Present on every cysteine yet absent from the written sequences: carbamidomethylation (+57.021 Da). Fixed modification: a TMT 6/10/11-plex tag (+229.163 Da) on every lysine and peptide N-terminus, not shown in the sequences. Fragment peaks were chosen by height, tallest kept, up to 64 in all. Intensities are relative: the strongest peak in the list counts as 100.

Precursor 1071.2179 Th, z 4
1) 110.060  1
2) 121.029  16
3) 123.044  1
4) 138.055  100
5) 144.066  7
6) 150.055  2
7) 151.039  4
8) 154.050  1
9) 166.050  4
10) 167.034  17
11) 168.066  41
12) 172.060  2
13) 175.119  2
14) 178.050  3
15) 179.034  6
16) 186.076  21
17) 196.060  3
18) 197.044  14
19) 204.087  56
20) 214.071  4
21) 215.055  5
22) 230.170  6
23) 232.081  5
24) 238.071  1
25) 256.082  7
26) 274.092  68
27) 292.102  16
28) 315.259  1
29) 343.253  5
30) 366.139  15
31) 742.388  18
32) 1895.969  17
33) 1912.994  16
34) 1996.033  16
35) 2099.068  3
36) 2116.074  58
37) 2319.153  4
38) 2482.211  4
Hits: {"LAN[Glycan:HexNAc4Hex6NeuAc2]LTQGEDQYYLR as its M+2 isotope": "strong"}
Modifications: an N-glycan of composition HexNAc4Hex6NeuAc2 on N3 | Molecular formula: C172[13C]4H280N27[15N]O93 | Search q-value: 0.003 | Protein match: Clusterin (CLU, P10909) | Residues the ladder does not order: A2-D9, Q10-L13
What each peak is: 138.055 is HexNAc fragment oxonium; 274.092 is NeuAc-H2O oxonium; 2116.074 is Y1; 204.087 is HexNAc oxonium; 168.066 is HexNAc-2H2O oxonium; 186.076 is HexNAc-H2O oxonium; 742.388 is y5; 292.102 is NeuAc oxonium; 1912.994 is Y0; 366.139 is HexHexNAc oxonium; 144.066 is HexNAc fragment oxonium; 230.170 is whole tag; 343.253 is b1; 2319.153 is Y2; 175.119 is y1; 315.259 is a1

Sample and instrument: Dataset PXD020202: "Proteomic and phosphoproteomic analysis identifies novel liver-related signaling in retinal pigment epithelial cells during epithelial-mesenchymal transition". Taxonomy: Homo sapiens. Sample conditions: strain: hiPSC-derived retinal pigment epithelium (from IMR-90 fibroblast iPSCs); material: cells. The digest was prepared with trypsin. Note that the instrument was Q Exactive. These are deconvoluted peaks, so an ion of higher charge, the precursor included, can appear at its 1+ m/z.